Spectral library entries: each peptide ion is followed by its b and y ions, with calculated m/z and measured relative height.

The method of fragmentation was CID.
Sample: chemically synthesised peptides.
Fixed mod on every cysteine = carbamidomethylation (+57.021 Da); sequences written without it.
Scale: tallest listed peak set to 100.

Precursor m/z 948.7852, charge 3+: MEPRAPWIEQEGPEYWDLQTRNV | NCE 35
388.230: 15 [y3];
489.278: 44 [y4];
514.244: 8 [b4];
516.267: 5 [y8 2+];
585.281: 23 [b5];
597.799: 5 [y9 2+];
617.337: 49 [y5];
619.803: 10 [b10 2+];
662.320: 5 [y10 2+];
682.334: 23 [b6];
684.324: 44 [b11 2+];
710.846: 51 [y11 2+];
712.835: 44 [b12 2+];
730.421: 69 [y6];
739.357: 51 [y12 2+];
761.361: 8 [b13 2+];
803.878: 26 [y13 2+];
825.883: 85 [b14 2+];
845.448: 77 [y7];
868.413: 67 [b7];
907.414: 82 [b15 2+];
932.429: 54 [y15 2+];
981.497: 49 [b8];
988.971: 13 [y16 2+];
1000.454: 100 [b16 2+];
1031.527: 67 [y8];
1057.967: 56 [b17 2+];
1082.011: 21 [y17 2+];
1110.540: 51 [b9];
1114.510: 51 [b18 2+];
1130.537: 18 [y18 2+];
1178.539: 77 [b19 2+];
1194.590: 46 [y9];
1229.063: 26 [b20 2+];
1238.599: 26 [b10];
1292.633: 69 [y21 2+];
1307.113: 79 [b21 2+];
1323.633: 10 [y10];
1367.641: 36 [b11];
1420.686: 31 [y11];
1424.663: 23 [b12];
1477.707: 15 [y12]

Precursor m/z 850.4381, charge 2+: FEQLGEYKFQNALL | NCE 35
277.118: 2 [b2];
316.223: 1 [y3];
405.177: 7 [b3];
430.266: 2 [y4];
518.261: 7 [b4];
558.325: 4 [y5];
575.282: 5 [b5];
591.811: 5 [y10 2+];
635.809: 2 [b10 2+];
692.830: 6 [b11 2+];
704.325: 21 [b6];
705.393: 12 [y6];
712.383: 10 [y12 2+];
728.349: 66 [b12 2+];
776.904: 46 [y13 2+];
784.891: 100 [b13 2+];
833.488: 22 [y7];
867.388: 14 [b7];
995.483: 9 [b8];
996.551: 21 [y8];
1125.594: 5 [y9];
1142.552: 6 [b9];
1182.615: 19 [y10];
1270.610: 13 [b10];
1295.699: 5 [y11];
1384.653: 3 [b11];
1423.758: 2 [y12];
1455.690: 6 [b12]

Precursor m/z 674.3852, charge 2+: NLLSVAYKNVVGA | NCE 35
228.134: 4 [b2];
246.145: 9 [y3];
294.179: 2 [y6 2+];
341.218: 9 [b3];
345.213: 4 [y4];
375.711: 5 [y7 2+];
411.229: 7 [y8 2+];
428.250: 9 [b4];
445.261: 4 [b8 2+];
459.256: 11 [y5];
460.764: 2 [y9 2+];
502.282: 7 [b9 2+];
504.280: 5 [y10 2+];
527.319: 12 [b5];
551.816: 59 [b10 2+];
560.822: 14 [y11 2+];
587.351: 30 [y6];
598.356: 27 [b6];
601.351: 100 [b11 2+];
617.364: 16 [y12 2+];
629.861: 45 [b12 2+];
750.414: 25 [y7];
761.419: 14 [b7];
821.452: 29 [y8];
889.514: 11 [b8];
920.520: 14 [y9];
1003.557: 7 [b9];
1007.552: 14 [y10];
1102.625: 39 [b10];
1120.636: 5 [y11];
1201.694: 7 [b11]

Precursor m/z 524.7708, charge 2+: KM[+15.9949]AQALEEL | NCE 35
261.145: 11 [y2];
276.138: 2 [b2];
330.181: 3 [b6 2+];
347.175: 4 [b3];
390.187: 12 [y3];
394.702: 11 [b7 2+];
459.223: 100 [b8 2+];
475.233: 12 [b4];
503.271: 16 [y4];
546.270: 12 [b5];
574.308: 6 [y5];
659.354: 38 [b6];
702.367: 3 [y6];
773.404: 2 [y7];
788.397: 55 [b7];
917.440: 23 [b8]

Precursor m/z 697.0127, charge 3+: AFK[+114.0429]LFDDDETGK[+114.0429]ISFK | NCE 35
219.113: 6 [b2];
231.129: 3 [b3 2+];
294.181: 14 [y2];
368.721: 6 [y5 2+];
381.213: 55 [y3];
397.232: 12 [y6 2+];
418.719: 4 [b6 2+];
447.756: 31 [y7 2+];
461.251: 100 [b3];
476.232: 4 [b7 2+];
494.297: 62 [y4];
512.277: 11 [y8 2+];
533.746: 4 [b8 2+];
569.791: 27 [y9 2+];
574.335: 49 [b4];
598.267: 7 [b9 2+];
627.304: 24 [y10 2+];
648.791: 11 [b10 2+];
677.302: 6 [b11 2+];
684.818: 57 [y11 2+];
721.403: 26 [b5];
736.435: 21 [y5];
758.352: 80 [y12 2+];
793.457: 86 [y6];
798.370: 26 [b12 2+];
814.894: 92 [y13 2+];
836.430: 22 [b6];
854.912: 13 [b13 2+];
894.504: 54 [y7];
898.429: 14 [b14 2+];
935.963: 75 [y14 2+];
951.457: 12 [b7];
971.963: 15 [b15 2+];
1009.497: 4 [y15 2+];
1023.547: 9 [y8];
1066.484: 17 [b8];
1138.574: 5 [y9];
1195.527: 17 [b9];
1253.601: 3 [y10];
1296.574: 5 [b10];
1353.596: 2 [b11];
1368.628: 3 [y11];
1515.696: 1 [y12]

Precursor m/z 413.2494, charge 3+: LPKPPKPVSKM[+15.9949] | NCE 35
147.578: 8 [y2 2+];
166.053: 60 [y1];
211.144: 8 [b2];
240.628: 5 [y4 2+];
289.154: 58 [y5 2+];
294.148: 5 [y2];
331.223: 30 [b6 2+];
339.239: 15 [b3];
353.202: 5 [y6 2+];
379.750: 15 [b7 2+];
381.180: 52 [y3];
401.728: 100 [y7 2+];
429.284: 5 [b8 2+];
450.255: 35 [y8 2+];
472.800: 10 [b9 2+];
480.249: 20 [y4];
514.302: 38 [y9 2+];
533.345: 2 [b5];
536.847: 52 [b10 2+];
562.828: 75 [y10 2+];
577.301: 27 [y5];
661.440: 25 [b6];
899.502: 5 [y8]

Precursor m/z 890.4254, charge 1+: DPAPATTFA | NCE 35
284.124: 1 [b3];
439.219: 2 [y4];
452.214: 6 [b5];
553.262: 12 [b6];
607.309: 100 [y6];
654.309: 38 [b7];
678.346: 19 [y7];
775.398: 5 [y8];
801.378: 91 [b8]